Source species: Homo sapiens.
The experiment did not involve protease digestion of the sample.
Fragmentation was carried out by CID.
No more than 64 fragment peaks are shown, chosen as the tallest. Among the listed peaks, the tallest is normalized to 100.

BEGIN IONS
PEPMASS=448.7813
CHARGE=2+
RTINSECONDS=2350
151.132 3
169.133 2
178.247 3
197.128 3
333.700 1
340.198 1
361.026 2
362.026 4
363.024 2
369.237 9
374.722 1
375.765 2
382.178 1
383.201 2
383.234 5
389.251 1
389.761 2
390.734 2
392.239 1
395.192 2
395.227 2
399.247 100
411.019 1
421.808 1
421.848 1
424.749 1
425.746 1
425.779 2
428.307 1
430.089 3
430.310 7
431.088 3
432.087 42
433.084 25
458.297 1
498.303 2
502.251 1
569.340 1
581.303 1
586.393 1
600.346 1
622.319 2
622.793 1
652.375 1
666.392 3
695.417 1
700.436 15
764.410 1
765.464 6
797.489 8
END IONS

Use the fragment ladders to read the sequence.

Neutral precursor mass: 895.548 Da, from m/z 448.7813 at charge 2+.

y-ion ladder, read starting at the C-terminus, from H2O plus a proton (19.018):
y? 458.297: +439.279 = a stretch of undetermined residues
y? 586.393: +128.096 = K
y? 700.436: +114.043 = N
y? 797.489: +97.053 = P
From the last y ion up to MH+: 99.07 = V

b series, N-terminal end first, starting from the mass of a proton (1.007):
b2 197.128: +196.121 = possibly P + V
b? 666.392: +469.264 = a stretch of undetermined residues
b? 765.464: +99.072 = V
The whole peptide (MH+ - H2O) lies 113.08 above the last b ion, matching L/I

Given the precursor mass, the b ion at 666.392 and the y ion at 458.297 break bonds that are 227.13 apart: possibly A + R, or L/I + N, or Q + V

What the steps support is VPNK[gap 227.13]VL; they leave the rest open. Leu and Ile weigh the same, so both are written L.

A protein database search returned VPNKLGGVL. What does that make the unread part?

227.13 Da is LGG, whose residues add up to 227.127.
Its calculated mass is 895.549 Da, and the precursor gives 895.548.

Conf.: confident
Matched peaks:
a2	169.133
b2	197.128
b7 2+	333.700
int. PNK	340.198
b8-NH3 2+	374.722
b8 2+	383.234
y8-NH3 2+	390.734
y8 2+	399.247
y5	458.297
y6	586.393
b7	666.392
y7	700.436
b8	765.464
y8	797.489